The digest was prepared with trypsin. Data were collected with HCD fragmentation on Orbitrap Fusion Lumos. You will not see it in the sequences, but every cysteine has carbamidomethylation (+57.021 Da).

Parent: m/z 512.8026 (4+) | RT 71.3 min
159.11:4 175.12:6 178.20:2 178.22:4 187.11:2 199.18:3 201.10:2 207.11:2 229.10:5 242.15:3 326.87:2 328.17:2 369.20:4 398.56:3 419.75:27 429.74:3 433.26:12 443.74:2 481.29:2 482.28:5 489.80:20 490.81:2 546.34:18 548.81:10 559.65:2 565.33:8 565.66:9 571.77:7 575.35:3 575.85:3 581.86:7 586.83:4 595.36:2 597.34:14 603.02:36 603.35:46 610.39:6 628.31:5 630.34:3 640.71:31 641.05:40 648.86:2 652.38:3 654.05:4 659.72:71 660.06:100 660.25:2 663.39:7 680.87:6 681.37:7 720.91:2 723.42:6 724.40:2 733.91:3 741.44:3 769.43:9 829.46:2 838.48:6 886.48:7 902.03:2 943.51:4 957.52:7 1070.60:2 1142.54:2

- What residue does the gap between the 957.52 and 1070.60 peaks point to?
  Spacing 113.08 -> leucine or isoleucine (L/I), residue mass 113.08.

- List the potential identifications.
  AGLLRPDYALLGHRQLVR
Estimated confidence: high
Runners-up: none found

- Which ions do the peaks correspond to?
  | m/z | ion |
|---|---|
| 175.12 | y1 |
| 433.26 | y7²⁺ |
| 489.80 | y8²⁺ |
| 326.87 | y8³⁺ |
| 546.34 | y9²⁺ |
| 581.86 | y10²⁺ |
| 663.39 | y11²⁺ |
| 720.91 | y12²⁺ |
| 769.43 | y13²⁺ |
| 565.33 | y14³⁺ |
| 603.02 | y15³⁺ |
| 640.71 | y16³⁺ |
| 659.72 | y17³⁺ |
| 242.15 | b3 |
| 723.42 | b7 |
| 886.48 | b8 |
| 443.74 | b8²⁺ |
| 957.52 | b9 |
| 1070.60 | b10 |
| 481.29 | y8-NH3²⁺ |
| 838.48 | y14-H2O²⁺ |
| 680.87 | b13-NH3²⁺ |
| 565.66 | y14³⁺ M+1 |
| 603.35 | y15³⁺ M+1 |
| 641.05 | y16³⁺ M+1 |
| 660.06 | y17³⁺ M+1 |
| 681.37 | b13-NH3²⁺ M+1 |

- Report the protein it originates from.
  Peptidoglycan recognition protein 2 (PGLYRP2, F6YYJ9), residues 510 to 527.

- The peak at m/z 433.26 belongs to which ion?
  At m/z 433.26 the ion is y7²⁺, which denotes the last 7 residues (GHRQLVR), charge 2+.